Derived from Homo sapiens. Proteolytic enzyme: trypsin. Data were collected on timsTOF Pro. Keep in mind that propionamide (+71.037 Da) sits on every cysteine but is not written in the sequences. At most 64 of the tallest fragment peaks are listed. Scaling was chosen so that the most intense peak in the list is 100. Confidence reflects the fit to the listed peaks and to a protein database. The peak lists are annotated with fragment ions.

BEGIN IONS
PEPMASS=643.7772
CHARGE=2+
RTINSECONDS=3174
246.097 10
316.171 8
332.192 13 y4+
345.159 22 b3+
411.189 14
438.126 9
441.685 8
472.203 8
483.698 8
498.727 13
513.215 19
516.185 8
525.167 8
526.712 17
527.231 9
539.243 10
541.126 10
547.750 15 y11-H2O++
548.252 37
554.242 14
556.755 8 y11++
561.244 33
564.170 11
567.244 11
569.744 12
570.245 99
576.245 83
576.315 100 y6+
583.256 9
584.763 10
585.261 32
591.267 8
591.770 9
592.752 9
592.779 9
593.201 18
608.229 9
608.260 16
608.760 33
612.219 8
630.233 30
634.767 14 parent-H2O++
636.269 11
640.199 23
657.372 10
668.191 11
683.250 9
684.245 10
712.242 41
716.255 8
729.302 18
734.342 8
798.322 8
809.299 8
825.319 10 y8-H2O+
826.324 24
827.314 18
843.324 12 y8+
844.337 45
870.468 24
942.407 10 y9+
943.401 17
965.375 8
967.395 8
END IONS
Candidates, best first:
* CAVVDVPFGGAK and an iron(III) ion in place of three protons (+52.911 Da), position not fixed by the fragments, 0.40
* something else, 0.60